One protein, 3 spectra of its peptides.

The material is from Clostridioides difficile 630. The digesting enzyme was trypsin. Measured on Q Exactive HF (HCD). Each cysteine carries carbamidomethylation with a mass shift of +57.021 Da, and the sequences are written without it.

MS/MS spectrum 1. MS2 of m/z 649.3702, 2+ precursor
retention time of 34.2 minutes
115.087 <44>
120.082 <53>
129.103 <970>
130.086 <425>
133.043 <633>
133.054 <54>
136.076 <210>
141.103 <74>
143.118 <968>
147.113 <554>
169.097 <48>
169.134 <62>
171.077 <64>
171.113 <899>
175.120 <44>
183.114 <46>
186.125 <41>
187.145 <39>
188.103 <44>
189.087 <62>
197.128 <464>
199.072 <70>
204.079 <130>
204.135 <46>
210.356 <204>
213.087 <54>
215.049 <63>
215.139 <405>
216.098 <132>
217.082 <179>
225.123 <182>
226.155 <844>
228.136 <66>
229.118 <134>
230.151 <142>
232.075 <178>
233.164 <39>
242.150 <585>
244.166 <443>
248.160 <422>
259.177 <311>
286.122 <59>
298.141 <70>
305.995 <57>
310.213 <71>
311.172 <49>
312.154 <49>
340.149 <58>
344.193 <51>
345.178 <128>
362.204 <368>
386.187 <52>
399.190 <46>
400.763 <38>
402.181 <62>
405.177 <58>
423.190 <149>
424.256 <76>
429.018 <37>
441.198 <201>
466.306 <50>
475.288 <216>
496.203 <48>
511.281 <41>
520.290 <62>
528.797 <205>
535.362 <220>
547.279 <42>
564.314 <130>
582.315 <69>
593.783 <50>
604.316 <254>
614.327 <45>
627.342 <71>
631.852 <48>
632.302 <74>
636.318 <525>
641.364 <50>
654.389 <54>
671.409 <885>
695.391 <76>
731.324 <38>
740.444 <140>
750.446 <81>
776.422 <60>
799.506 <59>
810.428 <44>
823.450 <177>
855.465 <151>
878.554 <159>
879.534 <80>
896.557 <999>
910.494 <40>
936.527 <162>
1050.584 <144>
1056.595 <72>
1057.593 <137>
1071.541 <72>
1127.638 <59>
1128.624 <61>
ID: GLACPKPVINTK
Est. probability: 0.99
Peaks accounted for: y1-H2O 129.103, y1-NH3 130.086, immonium C(cam) 133.043, a2 143.118, y1 147.113, int PV-CO 169.134, b2 171.113, int NT-CO 188.103, int PV 197.128, int AC-CO 204.079, int NT 216.098, int PK 226.155, int IN 228.136, y2-H2O 230.151, int AC 232.075, b3 242.150, y2 248.160, int PVI 310.213, y3-H2O 344.193, y3-NH3 345.178, y3 362.204, int CPK 386.187, b4 402.181, int PVIN 424.256, y4 475.288, y9(2+) 528.797, int PKPVI 535.362, y10(2+) 564.314, y6-NH3 654.389, y6 671.409, y7 799.506, b8 823.450, y8-H2O 878.554, y8-NH3 879.534, y8 896.557, b9 936.527, b10 1050.584, y9 1056.595

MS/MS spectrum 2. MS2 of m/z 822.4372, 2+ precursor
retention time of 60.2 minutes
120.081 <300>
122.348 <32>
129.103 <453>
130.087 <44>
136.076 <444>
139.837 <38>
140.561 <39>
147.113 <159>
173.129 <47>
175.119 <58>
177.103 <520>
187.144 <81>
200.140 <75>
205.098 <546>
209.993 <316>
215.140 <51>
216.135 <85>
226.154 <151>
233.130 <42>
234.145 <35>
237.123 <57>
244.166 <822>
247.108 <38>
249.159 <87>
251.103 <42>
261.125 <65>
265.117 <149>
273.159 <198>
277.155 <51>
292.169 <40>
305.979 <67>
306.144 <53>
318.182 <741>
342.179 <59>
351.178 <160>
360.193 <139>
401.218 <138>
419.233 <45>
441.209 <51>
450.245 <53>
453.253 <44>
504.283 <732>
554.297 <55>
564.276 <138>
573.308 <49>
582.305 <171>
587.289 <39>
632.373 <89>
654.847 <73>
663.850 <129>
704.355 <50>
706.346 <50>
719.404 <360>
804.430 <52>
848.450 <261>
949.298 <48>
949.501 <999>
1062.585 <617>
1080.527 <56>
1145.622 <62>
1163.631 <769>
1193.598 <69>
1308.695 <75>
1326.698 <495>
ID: GFIYTLTESKPYPK
Est. probability: 0.99
Peaks accounted for: immonium F 120.081, y1-H2O 129.103, y1-NH3 130.087, immonium Y 136.076, y1 147.113, a2 177.103, int TL-CO 187.144, b2 205.098, int TL 215.140, int SK 216.135, y2-H2O 226.154, int PY-CO 233.130, int YT-CO 237.123, y2 244.166, int YT-H2O 247.108, int IY-CO 249.159, int PY 261.125, int YT 265.117, int IY 277.155, b3 318.182, y4 504.283, y10-H2O(2+) 573.308, y5 632.373, y11-H2O(2+) 654.847, y11(2+) 663.850, y6 719.404, y7 848.450, y8 949.501, y9 1062.585, y10-H2O 1145.622, y10 1163.631, y11-H2O 1308.695, y11 1326.698

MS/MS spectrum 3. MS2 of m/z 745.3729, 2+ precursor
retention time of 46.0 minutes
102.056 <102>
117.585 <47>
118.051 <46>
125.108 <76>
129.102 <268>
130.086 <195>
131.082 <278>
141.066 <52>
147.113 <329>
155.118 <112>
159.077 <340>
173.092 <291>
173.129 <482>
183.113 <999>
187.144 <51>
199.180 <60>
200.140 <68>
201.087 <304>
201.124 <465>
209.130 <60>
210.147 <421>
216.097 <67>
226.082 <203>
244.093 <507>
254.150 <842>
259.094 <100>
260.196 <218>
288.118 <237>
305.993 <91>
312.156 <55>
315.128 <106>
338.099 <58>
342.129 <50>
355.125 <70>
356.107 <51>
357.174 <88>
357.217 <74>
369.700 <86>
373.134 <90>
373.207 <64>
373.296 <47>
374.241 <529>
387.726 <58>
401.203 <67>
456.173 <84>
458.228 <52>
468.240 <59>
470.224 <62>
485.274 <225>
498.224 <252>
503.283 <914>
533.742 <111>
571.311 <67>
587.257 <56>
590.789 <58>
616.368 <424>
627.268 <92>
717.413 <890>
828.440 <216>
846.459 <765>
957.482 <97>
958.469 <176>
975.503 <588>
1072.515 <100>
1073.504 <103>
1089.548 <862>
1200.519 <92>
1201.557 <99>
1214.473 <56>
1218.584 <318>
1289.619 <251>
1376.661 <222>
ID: LSAENEETIENLK
Est. probability: 0.99
Peaks accounted for: immonium E 102.056, y1-H2O 129.102, y1-NH3 130.086, int SA-CO 131.082, int SA-H2O 141.066, y1 147.113, int SA 159.077, int AE-CO 173.092, a2 173.129, b2-H2O 183.113, int AE 201.087, b2 201.124, int EN-CO 216.097, int EN-H2O 226.082, int EN 244.093, b3-H2O 254.150, int EE 259.094, y2 260.196, int SAE 288.118, int AEN 315.128, int ENE-H2O 355.125, int IEN 357.174, y3-NH3 357.217, int ENE 373.134, a4 373.207, y3 374.241, b4 401.203, int TIEN 458.228, y4-H2O 485.274, b5-NH3 498.224, y4 503.283, y5 616.368, b6-NH3 627.268, y6 717.413, y7-H2O 828.440, y7 846.459, y8-H2O 957.482, y8-NH3 958.469, y8 975.503, y9-NH3 1072.515, y9 1089.548, y10-NH3 1201.557, y10 1218.584, y11 1289.619, y12 1376.661

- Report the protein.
  Selenium metabolism protein yedf (CD630_36670, Q181S1).

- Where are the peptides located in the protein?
  GLACPKPVINTK (9-20), GFIYTLTESKPYPK (115-128), LSAENEETIENLK (139-151).

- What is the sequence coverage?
  The peptides cover 39 of the 200 residues, i.e. 20%.